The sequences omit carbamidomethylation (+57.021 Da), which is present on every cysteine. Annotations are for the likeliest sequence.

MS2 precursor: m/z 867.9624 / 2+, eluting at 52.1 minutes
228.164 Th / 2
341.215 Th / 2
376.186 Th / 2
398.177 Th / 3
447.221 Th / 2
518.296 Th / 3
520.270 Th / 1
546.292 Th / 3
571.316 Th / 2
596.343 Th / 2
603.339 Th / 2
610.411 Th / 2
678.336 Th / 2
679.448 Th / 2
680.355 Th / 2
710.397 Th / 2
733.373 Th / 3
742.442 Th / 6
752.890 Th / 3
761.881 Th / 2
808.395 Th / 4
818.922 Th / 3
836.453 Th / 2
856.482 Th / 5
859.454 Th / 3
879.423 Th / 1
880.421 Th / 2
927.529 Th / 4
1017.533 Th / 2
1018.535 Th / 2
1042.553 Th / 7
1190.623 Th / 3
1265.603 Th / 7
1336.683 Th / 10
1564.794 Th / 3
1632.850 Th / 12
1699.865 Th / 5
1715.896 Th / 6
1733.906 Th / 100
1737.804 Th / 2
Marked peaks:
  742.442 y6+
  856.482 y7+
  927.529 y8+
  1042.553 y9+
  1336.683 y11+
  733.373 y12++
  1564.794 y13+
  546.292 b5+
  808.395 b7+
  879.423 b8+
  518.296 a5+
  859.454 precursor-NH3++
  376.186 internal VEF
  447.221 internal AVEF
  596.343 internal PEIQK
  880.421 b8+ iso1
Possible sequences:
* VAVEFFDANPEIQKK (confidence 99%)
Modified residues: none
Formula: C80H123N19O24
Calculated mass: 1733.8988 Da
Precursor mass error: +6.6 ppm
Explained intensity: 26%
Cleavages seen: 8 of 14
Measured neutral mass: 1733.910 Da
Order taken from the database: V1-A2, P10-K15

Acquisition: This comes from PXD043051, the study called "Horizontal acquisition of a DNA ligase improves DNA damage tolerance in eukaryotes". Sample origin: Adineta vaga. Sample details: material: whole animal soluble protein extract. The protease used was trypsin. Data were collected on timsTOF Pro.